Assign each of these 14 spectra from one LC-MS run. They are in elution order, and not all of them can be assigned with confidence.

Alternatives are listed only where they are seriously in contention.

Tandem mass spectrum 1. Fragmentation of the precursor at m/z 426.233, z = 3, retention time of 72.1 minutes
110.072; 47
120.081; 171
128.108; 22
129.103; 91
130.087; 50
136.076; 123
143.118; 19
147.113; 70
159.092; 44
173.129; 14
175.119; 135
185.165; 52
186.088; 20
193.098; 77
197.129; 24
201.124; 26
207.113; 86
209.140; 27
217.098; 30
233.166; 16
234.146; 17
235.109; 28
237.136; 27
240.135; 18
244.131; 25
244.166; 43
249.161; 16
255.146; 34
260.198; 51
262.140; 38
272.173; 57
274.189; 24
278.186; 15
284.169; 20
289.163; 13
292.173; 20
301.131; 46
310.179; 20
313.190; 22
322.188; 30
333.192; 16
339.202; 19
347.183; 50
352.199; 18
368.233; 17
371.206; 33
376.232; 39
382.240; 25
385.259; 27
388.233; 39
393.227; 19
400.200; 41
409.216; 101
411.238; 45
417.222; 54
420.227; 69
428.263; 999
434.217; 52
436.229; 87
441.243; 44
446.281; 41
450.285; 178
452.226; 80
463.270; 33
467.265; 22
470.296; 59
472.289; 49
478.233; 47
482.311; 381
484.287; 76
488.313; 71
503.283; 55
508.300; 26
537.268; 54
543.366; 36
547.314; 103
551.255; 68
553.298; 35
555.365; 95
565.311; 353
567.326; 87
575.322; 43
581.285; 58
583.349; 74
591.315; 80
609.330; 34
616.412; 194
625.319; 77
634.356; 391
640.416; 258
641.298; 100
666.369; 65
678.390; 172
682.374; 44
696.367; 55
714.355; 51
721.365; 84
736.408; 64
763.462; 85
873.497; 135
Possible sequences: {"HVQSFIDKFR": "98%"}
PTMs: none | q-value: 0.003
Matched peaks: imm(H) 110.072, imm(F) 120.081, y1 175.119, a2 209.140, b2 237.136, y2 322.188, b3-H2O 347.183, precursor-H2O^3 420.227, b4-H2O 434.217, y3 450.285, b4 452.226, y4 565.311, b5-H2O 581.285, y5 678.390

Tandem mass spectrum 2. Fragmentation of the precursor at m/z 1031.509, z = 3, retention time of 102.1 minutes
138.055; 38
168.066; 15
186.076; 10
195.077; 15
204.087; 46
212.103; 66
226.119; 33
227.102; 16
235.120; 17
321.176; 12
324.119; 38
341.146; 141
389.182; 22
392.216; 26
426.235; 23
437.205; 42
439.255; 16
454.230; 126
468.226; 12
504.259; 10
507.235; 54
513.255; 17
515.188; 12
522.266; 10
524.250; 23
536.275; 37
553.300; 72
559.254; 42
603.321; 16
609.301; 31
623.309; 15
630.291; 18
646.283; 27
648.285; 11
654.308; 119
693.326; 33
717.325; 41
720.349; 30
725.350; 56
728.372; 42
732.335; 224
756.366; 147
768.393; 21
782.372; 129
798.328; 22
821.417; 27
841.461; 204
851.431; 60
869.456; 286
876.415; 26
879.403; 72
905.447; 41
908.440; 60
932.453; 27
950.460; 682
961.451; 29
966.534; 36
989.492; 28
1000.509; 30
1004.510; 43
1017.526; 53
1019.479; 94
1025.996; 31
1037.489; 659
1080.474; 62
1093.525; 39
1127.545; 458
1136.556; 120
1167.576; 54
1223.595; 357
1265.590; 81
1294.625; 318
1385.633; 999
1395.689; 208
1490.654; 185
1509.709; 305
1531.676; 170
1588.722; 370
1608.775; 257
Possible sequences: no confident match
Several fragments fit a peptide of similar m/z: NPEIVNTASVSPAGAFDASSK [z=2] - b2 212.103, y3 321.176, b3 341.146, y4 392.216, b4 454.230, b5 553.300, y6 654.308, y7 725.350, b7 768.393, y8 782.372, y10 950.460, y11 1037.489, y12 1136.556, y13 1223.595, y14 1294.625, y16 1509.709

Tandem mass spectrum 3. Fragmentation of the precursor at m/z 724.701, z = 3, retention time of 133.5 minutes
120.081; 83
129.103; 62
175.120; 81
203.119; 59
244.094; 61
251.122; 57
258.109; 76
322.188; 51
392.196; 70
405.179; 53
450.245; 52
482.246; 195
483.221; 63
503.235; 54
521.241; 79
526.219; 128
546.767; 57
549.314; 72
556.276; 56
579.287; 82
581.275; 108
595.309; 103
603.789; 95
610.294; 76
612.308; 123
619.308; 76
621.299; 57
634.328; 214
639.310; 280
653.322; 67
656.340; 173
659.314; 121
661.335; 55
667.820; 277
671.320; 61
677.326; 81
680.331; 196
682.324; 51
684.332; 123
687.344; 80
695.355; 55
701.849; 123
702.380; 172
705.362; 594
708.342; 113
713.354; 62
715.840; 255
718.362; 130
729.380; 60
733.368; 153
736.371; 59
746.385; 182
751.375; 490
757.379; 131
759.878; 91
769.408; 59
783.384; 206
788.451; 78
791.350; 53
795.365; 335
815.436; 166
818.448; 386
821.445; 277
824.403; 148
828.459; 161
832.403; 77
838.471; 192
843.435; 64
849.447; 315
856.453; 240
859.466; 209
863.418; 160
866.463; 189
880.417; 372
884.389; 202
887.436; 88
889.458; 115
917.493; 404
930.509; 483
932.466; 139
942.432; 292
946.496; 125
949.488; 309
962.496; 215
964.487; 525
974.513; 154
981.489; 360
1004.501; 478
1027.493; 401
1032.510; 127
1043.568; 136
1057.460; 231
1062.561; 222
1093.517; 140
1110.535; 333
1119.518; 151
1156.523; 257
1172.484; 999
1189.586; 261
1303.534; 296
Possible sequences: unknown

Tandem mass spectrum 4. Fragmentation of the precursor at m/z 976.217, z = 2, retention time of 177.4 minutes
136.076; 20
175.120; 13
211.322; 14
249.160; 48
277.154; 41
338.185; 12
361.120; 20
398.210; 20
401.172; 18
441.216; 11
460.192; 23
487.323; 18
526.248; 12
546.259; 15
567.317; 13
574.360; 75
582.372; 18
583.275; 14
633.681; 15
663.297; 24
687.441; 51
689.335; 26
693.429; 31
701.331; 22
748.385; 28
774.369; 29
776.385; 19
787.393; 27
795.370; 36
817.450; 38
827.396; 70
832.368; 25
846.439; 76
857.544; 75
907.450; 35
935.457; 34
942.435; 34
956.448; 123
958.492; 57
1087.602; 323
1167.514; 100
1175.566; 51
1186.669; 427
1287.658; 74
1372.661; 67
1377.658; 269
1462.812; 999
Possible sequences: unidentified

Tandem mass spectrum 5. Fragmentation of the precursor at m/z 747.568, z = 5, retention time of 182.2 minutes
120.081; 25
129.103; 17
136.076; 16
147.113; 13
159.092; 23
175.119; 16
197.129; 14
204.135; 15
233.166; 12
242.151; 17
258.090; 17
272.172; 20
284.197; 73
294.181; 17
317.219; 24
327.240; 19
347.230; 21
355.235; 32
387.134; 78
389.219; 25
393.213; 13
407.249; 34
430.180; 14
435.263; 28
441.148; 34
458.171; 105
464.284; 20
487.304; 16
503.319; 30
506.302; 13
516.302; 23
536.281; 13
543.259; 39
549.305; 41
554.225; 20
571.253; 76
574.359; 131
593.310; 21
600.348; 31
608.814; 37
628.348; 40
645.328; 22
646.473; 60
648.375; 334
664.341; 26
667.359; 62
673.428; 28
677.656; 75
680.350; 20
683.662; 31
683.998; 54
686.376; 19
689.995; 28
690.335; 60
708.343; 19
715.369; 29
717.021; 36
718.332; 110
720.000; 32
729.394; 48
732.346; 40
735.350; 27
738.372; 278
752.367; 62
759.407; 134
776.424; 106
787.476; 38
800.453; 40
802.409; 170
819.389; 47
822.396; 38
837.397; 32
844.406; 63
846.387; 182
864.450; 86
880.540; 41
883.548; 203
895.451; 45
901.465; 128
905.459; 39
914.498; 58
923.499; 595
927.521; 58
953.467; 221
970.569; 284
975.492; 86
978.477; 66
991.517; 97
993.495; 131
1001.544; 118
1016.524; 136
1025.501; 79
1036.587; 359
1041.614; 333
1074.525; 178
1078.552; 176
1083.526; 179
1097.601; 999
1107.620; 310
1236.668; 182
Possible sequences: no reliable match
Several fragments fit a peptide of similar m/z: C[+57.0215]PEALFQPSFLGK [z=2] - y1 147.113, y2 204.135, b2 258.090, y3 317.219, b3 387.134, b4 458.171, y4 464.284, b5 571.253, y6 648.375, b7 846.387, y8 923.499, y9 1036.587, y10 1107.620, y11 1236.668

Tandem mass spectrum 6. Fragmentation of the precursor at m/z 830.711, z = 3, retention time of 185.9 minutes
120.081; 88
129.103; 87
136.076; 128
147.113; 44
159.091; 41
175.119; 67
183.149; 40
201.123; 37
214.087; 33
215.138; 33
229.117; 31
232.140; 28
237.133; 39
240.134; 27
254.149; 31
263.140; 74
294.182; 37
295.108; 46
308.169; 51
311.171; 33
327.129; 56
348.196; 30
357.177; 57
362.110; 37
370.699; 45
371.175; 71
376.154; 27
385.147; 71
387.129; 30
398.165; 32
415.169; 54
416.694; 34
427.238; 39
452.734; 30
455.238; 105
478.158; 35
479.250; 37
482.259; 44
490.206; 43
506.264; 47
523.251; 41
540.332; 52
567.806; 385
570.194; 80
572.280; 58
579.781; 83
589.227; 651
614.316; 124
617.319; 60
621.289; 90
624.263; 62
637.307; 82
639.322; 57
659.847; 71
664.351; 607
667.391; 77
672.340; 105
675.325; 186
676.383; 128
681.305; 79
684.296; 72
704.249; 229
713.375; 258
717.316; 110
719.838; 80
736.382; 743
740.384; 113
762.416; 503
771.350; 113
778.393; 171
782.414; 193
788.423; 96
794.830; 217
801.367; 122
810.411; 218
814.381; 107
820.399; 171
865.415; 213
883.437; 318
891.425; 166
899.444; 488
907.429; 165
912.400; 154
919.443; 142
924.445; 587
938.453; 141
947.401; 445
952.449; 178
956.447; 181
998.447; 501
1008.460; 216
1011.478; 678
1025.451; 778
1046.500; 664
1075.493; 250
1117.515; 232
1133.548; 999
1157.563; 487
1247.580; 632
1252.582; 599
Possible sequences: {"DQLKEVWEETDGLDPNDFDPK": "60%"}
Matched peaks: imm(F) 120.081, y1-H2O 129.103, y1 147.113, imm(W) 159.091, b6-H2O^2 348.196, b3 357.177, y7^2 416.694, y4 506.264, b5 614.316, y5 621.289, b6 713.375, y6-H2O 717.316, y7-H2O 814.381, y8 947.401, b8-NH3 1011.478, y10 1117.515, b9 1157.563

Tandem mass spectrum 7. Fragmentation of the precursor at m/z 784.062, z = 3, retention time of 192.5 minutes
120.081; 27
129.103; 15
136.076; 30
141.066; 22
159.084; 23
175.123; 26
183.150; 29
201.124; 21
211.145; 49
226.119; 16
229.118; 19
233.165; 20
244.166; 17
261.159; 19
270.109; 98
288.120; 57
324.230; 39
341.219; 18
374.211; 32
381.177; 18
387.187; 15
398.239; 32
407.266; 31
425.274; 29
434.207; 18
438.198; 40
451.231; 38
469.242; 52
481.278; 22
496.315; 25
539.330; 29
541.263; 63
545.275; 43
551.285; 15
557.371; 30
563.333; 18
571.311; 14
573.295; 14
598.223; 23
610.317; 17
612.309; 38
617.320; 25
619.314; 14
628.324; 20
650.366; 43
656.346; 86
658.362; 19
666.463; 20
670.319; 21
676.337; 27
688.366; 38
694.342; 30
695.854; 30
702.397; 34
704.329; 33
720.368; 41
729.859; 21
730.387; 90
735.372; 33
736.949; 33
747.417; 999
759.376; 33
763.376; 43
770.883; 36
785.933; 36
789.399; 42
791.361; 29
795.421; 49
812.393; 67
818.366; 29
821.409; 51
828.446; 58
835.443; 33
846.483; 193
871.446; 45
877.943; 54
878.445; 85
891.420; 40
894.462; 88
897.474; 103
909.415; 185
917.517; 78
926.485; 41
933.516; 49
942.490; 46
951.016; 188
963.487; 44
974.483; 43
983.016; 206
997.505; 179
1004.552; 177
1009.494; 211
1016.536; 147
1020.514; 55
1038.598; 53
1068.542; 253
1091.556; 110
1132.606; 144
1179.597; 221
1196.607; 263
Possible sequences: {"GPGGSIPQSLDYSSSAVPSFLQR": "90%"}
PTMs: none | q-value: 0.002
Matched peaks: imm(F) 120.081, imm(Y) 136.076, y6^2 374.211, b6-H2O 451.231, b6 469.242, internal PQSLD 541.263, y4 563.333, y5 650.366, b8-H2O 676.337, b8 694.342, internal PQSLDY 704.329, y6-NH3 730.387, y6 747.417, b9-H2O 763.376, y7 846.483, b10 894.462, y8 917.517, y9 1004.552, b11 1009.494
Probable second peptide in the scan: GTEVPLLTAC[+57.0215]IQATTHIM[+15.9949]GPPK [z=3] - y2 244.166, b3 288.120, y3 341.219, b4 387.187, y4 398.239, y5 545.275, y6 658.362, y7 795.421, y11 1196.607

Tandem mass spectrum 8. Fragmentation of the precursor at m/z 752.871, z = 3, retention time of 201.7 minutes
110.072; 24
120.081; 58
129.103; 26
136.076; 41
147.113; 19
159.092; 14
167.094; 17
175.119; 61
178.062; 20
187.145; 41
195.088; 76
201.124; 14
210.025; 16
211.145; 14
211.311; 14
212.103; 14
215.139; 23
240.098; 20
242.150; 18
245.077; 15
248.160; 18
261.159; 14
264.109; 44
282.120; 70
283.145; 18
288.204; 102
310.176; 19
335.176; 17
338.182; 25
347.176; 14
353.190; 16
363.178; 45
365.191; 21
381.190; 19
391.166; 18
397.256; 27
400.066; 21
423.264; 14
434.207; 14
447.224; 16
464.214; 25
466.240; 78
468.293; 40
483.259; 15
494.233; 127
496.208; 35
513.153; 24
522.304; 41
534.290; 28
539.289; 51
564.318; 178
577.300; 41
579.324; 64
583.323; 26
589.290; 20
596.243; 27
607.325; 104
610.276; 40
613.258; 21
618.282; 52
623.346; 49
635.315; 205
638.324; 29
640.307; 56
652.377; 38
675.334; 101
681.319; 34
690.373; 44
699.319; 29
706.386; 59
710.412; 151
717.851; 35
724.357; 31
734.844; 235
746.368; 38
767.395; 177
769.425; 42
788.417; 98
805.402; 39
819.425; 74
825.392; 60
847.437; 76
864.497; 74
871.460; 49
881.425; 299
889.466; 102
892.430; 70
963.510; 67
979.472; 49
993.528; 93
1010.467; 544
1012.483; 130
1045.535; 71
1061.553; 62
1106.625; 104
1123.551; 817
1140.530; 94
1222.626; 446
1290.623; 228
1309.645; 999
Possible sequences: unassigned

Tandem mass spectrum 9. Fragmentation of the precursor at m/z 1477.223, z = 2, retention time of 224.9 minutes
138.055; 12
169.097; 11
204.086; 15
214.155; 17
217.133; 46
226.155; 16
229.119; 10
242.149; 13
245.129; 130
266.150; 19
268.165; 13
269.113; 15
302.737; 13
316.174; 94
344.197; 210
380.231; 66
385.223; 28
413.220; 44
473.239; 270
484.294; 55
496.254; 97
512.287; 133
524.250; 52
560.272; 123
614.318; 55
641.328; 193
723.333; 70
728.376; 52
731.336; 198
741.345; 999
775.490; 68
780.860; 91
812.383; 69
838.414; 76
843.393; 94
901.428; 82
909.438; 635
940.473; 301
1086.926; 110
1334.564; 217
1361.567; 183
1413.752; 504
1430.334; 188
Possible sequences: none found

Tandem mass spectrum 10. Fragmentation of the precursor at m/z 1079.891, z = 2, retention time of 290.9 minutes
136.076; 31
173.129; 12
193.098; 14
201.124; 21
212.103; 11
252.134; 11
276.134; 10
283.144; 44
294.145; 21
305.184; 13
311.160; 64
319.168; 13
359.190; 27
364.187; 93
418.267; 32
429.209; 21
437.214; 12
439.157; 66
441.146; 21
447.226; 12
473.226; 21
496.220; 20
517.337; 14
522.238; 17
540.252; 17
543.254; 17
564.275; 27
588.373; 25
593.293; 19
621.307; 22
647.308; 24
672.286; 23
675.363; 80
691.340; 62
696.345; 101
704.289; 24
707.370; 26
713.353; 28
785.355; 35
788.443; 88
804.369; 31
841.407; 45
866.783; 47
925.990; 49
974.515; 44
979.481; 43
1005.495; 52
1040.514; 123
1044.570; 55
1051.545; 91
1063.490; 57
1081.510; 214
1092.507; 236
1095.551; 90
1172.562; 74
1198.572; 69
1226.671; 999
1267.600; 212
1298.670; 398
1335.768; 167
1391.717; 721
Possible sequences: no peptide assigned

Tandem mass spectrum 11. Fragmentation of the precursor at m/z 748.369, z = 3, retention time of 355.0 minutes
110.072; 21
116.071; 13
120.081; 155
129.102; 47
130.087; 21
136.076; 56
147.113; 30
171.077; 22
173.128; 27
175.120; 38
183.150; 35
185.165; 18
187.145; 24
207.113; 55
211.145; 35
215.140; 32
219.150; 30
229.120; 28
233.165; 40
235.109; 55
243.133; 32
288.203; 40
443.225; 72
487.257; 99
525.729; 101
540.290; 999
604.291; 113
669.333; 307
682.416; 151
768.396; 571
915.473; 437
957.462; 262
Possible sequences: not identified

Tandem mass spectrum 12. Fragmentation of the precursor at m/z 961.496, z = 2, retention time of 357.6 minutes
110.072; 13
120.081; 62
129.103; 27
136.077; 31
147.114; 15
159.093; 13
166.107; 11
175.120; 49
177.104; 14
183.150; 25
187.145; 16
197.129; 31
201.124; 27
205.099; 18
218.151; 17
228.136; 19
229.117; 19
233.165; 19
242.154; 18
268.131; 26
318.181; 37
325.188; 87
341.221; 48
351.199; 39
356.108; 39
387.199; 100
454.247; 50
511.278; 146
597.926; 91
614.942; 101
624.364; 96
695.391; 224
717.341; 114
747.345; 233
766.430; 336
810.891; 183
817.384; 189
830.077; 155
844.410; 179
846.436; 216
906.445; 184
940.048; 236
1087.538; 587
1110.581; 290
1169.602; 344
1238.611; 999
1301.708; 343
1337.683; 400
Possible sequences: no reliable match

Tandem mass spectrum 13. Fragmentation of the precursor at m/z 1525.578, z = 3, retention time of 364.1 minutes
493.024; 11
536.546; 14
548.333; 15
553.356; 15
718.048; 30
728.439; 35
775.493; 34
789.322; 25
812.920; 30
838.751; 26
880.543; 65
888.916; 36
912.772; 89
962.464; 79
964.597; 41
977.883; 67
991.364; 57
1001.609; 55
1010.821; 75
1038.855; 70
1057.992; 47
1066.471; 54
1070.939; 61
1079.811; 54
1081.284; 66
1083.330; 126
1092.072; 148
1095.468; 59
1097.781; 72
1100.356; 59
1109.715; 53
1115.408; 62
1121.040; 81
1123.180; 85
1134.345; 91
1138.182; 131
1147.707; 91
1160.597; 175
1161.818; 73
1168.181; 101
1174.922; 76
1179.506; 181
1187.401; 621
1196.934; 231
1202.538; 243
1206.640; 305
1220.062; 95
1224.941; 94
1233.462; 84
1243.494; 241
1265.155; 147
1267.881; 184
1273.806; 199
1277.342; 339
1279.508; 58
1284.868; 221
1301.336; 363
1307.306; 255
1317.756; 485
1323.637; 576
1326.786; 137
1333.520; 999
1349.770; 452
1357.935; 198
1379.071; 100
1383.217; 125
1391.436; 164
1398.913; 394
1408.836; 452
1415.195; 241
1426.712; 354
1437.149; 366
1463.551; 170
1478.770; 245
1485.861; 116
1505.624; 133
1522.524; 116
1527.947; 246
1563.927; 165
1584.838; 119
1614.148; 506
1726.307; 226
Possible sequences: unassigned

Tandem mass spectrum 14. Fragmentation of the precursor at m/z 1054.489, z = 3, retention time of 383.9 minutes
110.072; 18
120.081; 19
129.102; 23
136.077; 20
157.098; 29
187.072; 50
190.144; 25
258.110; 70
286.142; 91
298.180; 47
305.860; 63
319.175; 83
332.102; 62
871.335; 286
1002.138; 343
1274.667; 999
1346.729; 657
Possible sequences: {"VGEAGETNDDFTC[+57.0215]SPVHAVEDLLC[+57.0215]LLGSR": "60%"}
Matched peaks: imm(H) 110.072, imm(F) 120.081, a2 129.102, b2 157.098, internal GE 187.072, internal GEA 258.110, b3 286.142, y3 319.175, y11 1274.667

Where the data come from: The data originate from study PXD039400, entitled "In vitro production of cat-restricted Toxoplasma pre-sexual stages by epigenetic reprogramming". The study's record names Homo sapiens and Toxoplasma gondii RH. The study tests whether the transcription factors AP2XII-1 and AP2XI-2 repress merozoite genes in Toxoplasma tachyzoites. Human fibroblasts were infected with an RH strain in which both factors carry auxin-inducible degrons. The cells were treated with indole-3-acetic acid for 24, 32 or 48 h or mock-treated, and whole-proteome changes were measured in three biological replicates per condition. Sample conditions: strain: RH AP2XII-1 mAID / AP2XI-2 mAID; material: infected human foreskin fibroblast cells; genotype: AP2XII-1 and AP2XI-2 conditional double knockdown (auxin-inducible degron); treatment: indole-3-acetic acid (AP2 depletion); time: 48 h; medium: DMEM with 10% fetal bovine serum. Proteolytic enzyme: trypsin. Spectra were acquired on Q Exactive HF.